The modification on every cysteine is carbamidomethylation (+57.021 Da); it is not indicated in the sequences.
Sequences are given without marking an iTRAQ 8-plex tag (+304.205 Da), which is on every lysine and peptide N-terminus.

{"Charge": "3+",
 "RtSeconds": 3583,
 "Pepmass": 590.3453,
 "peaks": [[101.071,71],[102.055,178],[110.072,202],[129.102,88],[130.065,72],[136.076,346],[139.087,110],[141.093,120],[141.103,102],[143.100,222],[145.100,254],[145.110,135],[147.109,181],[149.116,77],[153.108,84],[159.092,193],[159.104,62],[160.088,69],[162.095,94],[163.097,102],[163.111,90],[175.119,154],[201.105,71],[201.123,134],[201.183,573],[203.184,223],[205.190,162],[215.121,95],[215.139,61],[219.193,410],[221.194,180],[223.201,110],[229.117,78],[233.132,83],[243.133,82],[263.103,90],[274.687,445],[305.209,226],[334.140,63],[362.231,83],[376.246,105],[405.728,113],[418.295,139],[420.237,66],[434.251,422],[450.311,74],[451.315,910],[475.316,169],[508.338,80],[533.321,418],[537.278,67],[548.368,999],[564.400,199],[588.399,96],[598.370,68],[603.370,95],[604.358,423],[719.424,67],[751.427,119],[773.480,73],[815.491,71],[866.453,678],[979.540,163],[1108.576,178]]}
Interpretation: EVAFDLEIPK - 0.99
PTMs: only the fixed ones
Theoretical neutral mass: 1768.0232 Da
Precursor error: -5.2 ppm
Intensity explained: 47%
Protein match: Inter-alpha-trypsin inhibitor heavy chain H1 (ITIH1, P19827)
Precursor neutral mass: 1768.014 Da
Labelled peaks: {"548.368": "y2", "451.315": "y1", "866.453": "b5", "274.687": "y2^2", "604.358": "b3", "434.251": "b1", "533.321": "b2", "305.209": "whole tag", "1108.576": "b7", "102.055": "imm(E)", "979.540": "b6", "201.123": "int(DL-CO)", "751.427": "b4", "263.103": "int(FD)", "243.133": "int(LE)", "229.117": "int(DL)", "334.140": "int(AFD)", "215.139": "int(LE-CO)"}

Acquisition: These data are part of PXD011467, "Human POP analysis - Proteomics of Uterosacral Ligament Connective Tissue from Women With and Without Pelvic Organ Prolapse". The material is from Homo sapiens. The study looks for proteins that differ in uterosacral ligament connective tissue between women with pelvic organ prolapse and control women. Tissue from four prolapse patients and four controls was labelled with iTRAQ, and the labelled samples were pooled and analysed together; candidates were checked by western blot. The sample: material: uterosacral ligament connective tissue. Digestion: trypsin. Analysis was carried out on Q Exactive.